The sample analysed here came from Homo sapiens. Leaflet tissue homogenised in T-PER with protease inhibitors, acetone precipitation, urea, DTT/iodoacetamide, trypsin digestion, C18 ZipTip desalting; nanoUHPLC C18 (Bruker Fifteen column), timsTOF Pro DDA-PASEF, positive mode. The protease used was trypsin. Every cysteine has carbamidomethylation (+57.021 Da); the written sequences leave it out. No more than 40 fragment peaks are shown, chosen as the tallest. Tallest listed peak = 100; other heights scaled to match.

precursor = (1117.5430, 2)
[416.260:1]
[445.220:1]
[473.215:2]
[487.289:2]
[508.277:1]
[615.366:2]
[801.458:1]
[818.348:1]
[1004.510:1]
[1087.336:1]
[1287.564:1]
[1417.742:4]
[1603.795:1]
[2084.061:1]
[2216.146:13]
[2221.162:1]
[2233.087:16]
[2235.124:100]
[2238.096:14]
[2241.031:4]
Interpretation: CQALSAADPGSDLFSVQALQR
Probability correct: 0.90
Calculated mass: 2233.0797 Da; Precursor error: -3.7 ppm; Backbone bonds with an ion: 7 of 20; Protein match: Spectrin alpha chain, erythrocytic 1 (SPTA1, P02549); Location: 1203-1223; Neutral mass: 2233.071 Da; Order taken from the database: C1-L4, S5-A6, A7-D8, P9-F14, S15-V16, L19-R21
Fragment matches: 416.260 y3 | 487.289 y4 | 615.366 y5 | 801.458 y7 | 1417.742 y13 | 1603.795 y15 | 473.215 b4 | 445.220 a4